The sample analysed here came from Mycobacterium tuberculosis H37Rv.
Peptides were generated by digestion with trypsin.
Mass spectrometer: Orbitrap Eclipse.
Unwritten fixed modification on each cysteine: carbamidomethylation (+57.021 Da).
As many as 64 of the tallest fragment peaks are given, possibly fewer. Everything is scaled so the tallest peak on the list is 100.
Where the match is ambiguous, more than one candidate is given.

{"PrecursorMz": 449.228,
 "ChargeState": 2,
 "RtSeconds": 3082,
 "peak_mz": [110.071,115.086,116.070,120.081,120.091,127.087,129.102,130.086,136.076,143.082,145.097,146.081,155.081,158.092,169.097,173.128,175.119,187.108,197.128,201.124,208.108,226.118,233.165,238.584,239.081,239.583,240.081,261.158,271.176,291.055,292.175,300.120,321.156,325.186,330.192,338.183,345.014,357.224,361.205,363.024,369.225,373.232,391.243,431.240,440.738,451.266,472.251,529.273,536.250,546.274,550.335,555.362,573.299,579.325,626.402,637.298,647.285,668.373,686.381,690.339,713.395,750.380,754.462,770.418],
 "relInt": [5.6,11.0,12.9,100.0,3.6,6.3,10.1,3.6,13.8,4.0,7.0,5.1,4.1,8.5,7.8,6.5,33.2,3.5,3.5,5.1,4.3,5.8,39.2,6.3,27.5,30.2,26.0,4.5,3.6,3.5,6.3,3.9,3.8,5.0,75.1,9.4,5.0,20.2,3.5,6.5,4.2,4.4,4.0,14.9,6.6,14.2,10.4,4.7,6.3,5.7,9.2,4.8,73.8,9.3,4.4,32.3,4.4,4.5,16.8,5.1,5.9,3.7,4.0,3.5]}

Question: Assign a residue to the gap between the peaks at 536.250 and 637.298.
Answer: The interval measures 101.048 and matches threonine (T), residue mass 101.048.

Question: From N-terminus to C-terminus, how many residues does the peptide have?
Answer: The peptide has 7 residues.

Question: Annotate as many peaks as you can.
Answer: 175.12 y1 +R | 536.25 y4 +DM(ox)V | 637.30 y5 +T | 750.38 y6 +L | 261.16 b2 +FL | 158.09 y1-NH3 | 357.22 y3-CH4SO | 472.25 y4-CH4SO | 573.30 y5-CH4SO | 686.38 y6-CH4SO | 233.17 a2 | 120.08 Imm-F

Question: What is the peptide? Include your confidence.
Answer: FLTDM(ox)VR
ID confidence: 99%

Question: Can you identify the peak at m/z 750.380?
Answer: The ion y6 accounts for m/z 750.380: the last 6 residues (LTDMVR), charge 1+.